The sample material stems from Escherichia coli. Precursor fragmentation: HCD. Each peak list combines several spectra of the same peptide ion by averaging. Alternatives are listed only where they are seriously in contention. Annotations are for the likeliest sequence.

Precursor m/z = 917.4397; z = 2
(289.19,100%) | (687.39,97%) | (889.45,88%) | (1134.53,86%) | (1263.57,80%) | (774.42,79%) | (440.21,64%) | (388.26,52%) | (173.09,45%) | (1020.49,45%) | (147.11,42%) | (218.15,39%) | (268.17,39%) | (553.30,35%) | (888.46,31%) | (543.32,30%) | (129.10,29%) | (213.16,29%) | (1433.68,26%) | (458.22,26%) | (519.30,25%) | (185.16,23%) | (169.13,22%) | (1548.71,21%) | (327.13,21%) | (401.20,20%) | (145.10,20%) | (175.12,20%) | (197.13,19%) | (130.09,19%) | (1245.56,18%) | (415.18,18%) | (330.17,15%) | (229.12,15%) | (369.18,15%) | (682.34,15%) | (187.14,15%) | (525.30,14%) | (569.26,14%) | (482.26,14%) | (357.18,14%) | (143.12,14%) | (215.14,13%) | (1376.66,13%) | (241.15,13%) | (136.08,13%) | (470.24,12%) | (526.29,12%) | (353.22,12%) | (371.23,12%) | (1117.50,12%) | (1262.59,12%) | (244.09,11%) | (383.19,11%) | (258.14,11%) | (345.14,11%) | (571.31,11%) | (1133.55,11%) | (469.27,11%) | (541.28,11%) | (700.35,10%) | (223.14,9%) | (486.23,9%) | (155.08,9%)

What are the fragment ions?
- y(1), 147.11
- y(2), 218.15
- y(3), 289.19
- y(4), 388.26
- y(5), 519.30
- y(7), 687.39
- y(8), 774.42
- y(9), 889.45
- y(10), 1020.49
- y(11), 1134.53
- y(12), 1263.57
- y(13), 1376.66
- y(14), 1433.68
- y(15), 1548.71
- b(2), 173.09
- b(4), 401.20
- b(5), 458.22
- b(6), 571.31
- b(7), 700.35
- y(1)-H2O, 129.10
- y(1)-NH3, 130.09
- y(4)-NH3, 371.23
- y(11)-NH3, 1117.50
- y(12)-H2O, 1245.56
- b(2)-H2O, 155.08
- b(3)-H2O, 268.17
- b(4)-H2O, 383.19
- b(5)-H2O, 440.21
- b(6)-H2O, 553.30
- b(7)-H2O, 682.34
- a(2), 145.10
- a(6), 543.32
- internal TI-CO, 187.14
- internal TI-H2O, 197.13
- internal TI, 215.14
- internal ID, 229.12
- internal EN, 244.09
- internal TID, 330.17
- internal LEN, 357.18
- internal DGLE, 415.18
- internal PAMVA, 470.24
- internal PAMVAA, 541.28

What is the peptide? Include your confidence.
ATIDGLENMN[+0.9840]SPAMVAAK
Match confidence: near certain, 98%

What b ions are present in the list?
b2, b4, b5, b6 and b7.

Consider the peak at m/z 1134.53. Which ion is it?
The ion at m/z 1134.53 is y(11), corresponding to the last 11 residues (NMNSPAMVAAK), charge 1+.

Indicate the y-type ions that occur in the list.
y1, y2, y3, y4, y5, y7, y8, y9, y10, y11, y12, y13, y14 and y15.

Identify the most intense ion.
The ion at m/z 289.19 is y(3), corresponding to the last 3 residues (AAK), charge 1+.